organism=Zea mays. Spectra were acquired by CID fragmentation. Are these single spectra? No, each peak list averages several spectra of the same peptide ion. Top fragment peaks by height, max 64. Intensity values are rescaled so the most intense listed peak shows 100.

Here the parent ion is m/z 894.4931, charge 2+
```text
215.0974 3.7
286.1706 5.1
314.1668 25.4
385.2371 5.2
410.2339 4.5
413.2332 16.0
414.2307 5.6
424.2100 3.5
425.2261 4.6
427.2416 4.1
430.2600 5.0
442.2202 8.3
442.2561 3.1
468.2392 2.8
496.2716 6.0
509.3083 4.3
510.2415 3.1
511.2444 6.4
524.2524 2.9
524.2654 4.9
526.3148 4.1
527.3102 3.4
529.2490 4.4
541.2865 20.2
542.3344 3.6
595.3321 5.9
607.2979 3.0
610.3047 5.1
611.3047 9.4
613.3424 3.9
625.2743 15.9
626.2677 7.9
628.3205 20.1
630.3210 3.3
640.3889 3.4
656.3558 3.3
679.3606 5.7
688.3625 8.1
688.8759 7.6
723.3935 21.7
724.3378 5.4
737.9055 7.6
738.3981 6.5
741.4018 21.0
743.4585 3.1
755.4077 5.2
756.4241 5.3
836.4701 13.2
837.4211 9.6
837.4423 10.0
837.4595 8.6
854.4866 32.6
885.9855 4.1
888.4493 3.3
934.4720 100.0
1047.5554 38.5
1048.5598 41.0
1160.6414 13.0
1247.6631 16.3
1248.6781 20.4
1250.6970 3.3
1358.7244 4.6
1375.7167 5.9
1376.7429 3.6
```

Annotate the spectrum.
y4 = 510.2415, y5 +D = 625.2743, y6 +V = 724.3378, y7 +L = 837.4211, y8 +P = 934.4720, y9 +L = 1047.5554, y10 +L = 1160.6414, y11 +S = 1247.6631, y12 +Q = 1375.7167, y12^2 = 688.3625, y13^2 +V = 737.9055, b2 +VD = 215.0974, b3 +V = 314.1668, b4 +V = 413.2332, b5 +Q = 541.2865, b6 +S = 628.3205, b7 +L = 741.4018, b8 +L = 854.4866, y12-17 = 1358.7244, y12-18^2 = 679.3606, b5-17 = 524.2654, b6-18 = 610.3047, b6-17 = 611.3047, b7-18 = 723.3935, b8-18 = 836.4701, b8-17 = 837.4595, a3 = 286.1706, a4 = 385.2371, int(VVQS) = 414.2307, int(PLVD) = 425.2261, int(DVVQ) = 442.2202, int(QSLL) = 442.2561, y5 iso1 = 626.2677, y12^2 iso1 = 688.8759, y13^2 iso1 = 738.3981, y9 iso1 = 1048.5598, y11 iso1 = 1248.6781, y12 iso1 = 1376.7429

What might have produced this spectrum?
1. VDVVQSLLPLVDSFEK, almost certain

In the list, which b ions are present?
b2, b3, b4, b5, b6, b7 and b8.

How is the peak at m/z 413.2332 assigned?
The m/z 413.2332 peak is b4, meaning the first 4 residues (VDVV), charge 1+.

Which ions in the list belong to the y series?
y4, y5, y6, y7, y8, y9, y10, y11, y12 and y13.

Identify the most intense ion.
The annotation at m/z 934.4720 is y8, which stands for the last 8 residues (PLVDSFEK), charge 1+.